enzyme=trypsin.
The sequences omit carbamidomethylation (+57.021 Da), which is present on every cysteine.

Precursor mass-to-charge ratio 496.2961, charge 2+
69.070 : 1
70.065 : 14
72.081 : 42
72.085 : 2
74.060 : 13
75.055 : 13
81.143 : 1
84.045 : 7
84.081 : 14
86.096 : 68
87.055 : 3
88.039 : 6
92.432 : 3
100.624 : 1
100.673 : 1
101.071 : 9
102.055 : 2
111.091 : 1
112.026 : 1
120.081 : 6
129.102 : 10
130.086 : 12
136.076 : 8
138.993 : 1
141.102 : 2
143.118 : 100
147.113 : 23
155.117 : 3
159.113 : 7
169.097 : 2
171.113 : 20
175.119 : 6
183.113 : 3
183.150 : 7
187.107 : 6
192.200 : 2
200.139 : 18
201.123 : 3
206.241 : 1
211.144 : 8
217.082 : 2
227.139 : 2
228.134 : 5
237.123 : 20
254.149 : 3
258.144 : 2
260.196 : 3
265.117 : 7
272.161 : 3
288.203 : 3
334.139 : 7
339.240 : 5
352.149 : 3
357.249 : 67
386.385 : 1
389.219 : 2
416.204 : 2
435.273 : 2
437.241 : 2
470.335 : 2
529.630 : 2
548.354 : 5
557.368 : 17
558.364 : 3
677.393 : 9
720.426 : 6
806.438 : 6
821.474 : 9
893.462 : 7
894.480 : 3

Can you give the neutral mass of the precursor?
With 1.00728 as the proton mass, (m/z − 1.00728) × 2 = 990.578 Da.

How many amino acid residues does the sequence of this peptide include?
The peptide has 9 residues.

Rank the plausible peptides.
GITYSIPLK
Conf.: confident

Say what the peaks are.
143.12 -> a2 | 86.10 -> immonium L/I | 357.25 -> y3 | 147.11 -> y1 | 237.12 -> int(TY-CO) | 171.11 -> b2 | 557.37 -> y5 | 84.08 -> immonium K-NH3 | 70.07 -> immonium P | 74.06 -> immonium T | 130.09 -> y1-NH3 | 129.10 -> y1-H2O | 821.47 -> y7 | 211.14 -> int(IP) | 136.08 -> immonium Y | 265.12 -> int(TY) | 334.14 -> int(TYS-H2O) | 183.15 -> int(IP-CO) | 720.43 -> y6 | 339.24 -> y3-H2O | 201.12 -> int(SI) | 183.11 -> int(SI-H2O) | 254.15 -> b3-H2O | 272.16 -> b3 | 352.15 -> int(TYS) | 260.20 -> y2 | 558.36 -> y5 isotope | 470.34 -> y4

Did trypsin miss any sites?
No, none.

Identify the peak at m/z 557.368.
Peak m/z 557.368 -> y5: the last 5 residues (SIPLK), charge 1+.